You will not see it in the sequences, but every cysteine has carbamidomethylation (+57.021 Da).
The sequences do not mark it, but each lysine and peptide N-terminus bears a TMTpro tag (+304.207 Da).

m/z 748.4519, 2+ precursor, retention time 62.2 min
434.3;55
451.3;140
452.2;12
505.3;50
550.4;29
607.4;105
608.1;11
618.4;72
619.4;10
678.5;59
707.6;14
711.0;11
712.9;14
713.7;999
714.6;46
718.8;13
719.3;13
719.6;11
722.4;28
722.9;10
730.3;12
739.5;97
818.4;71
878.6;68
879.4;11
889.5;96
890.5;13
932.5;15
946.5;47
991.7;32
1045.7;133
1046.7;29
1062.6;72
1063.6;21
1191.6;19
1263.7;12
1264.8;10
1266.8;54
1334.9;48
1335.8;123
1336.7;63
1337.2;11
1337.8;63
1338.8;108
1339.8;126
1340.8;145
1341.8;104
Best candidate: EALEAAGVK - 99%
Matched intensity: 34%
Cleavages seen: 7 of 8
Neutral mass: 1494.889 Da
Order taken from the database: E4-A5
Fragment annotation:
434.3;55 "?"
451.3;140 "y1"
452.2;12 "y1 M+1"
505.3;50 "b2"
550.4;29 "y2"
607.4;105 "y3"
608.1;11 "?"
618.4;72 "b3"
619.4;10 "b3 M+1"
678.5;59 "y4"
707.6;14 "?"
711.0;11 "?"
712.9;14 "?"
713.7;999 "?"
714.6;46 "?"
718.8;13 "?"
719.3;13 "?"
719.6;11 "?"
722.4;28 "?"
722.9;10 "?"
730.3;12 "?"
739.5;97 "precursor-18^2+"
818.4;71 "b5"
878.6;68 "y6"
879.4;11 "?"
889.5;96 "b6"
890.5;13 "b6 M+1"
932.5;15 "?"
946.5;47 "b7"
991.7;32 "y7"
1045.7;133 "b8 or y8-17"
1046.7;29 "?"
1062.6;72 "y8"
1063.6;21 "y8 M+1"
1191.6;19 "?"
1263.7;12 "?"
1264.8;10 "?"
1266.8;54 "?"
1334.9;48 "?"
1335.8;123 "?"
1336.7;63 "?"
1337.2;11 "?"
1337.8;63 "?"
1338.8;108 "?"
1339.8;126 "?"
1340.8;145 "?"
1341.8;104 "?"

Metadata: Source species: Streptomyces formicae. Conditions of this sample: material: whole-cell biomass; medium: SFM agar; time: 5 days growth. Digestion of the proteins employed trypsin. Instrument: Orbitrap Eclipse, CID. Expect fragment mass errors of up to 0.5 m/z.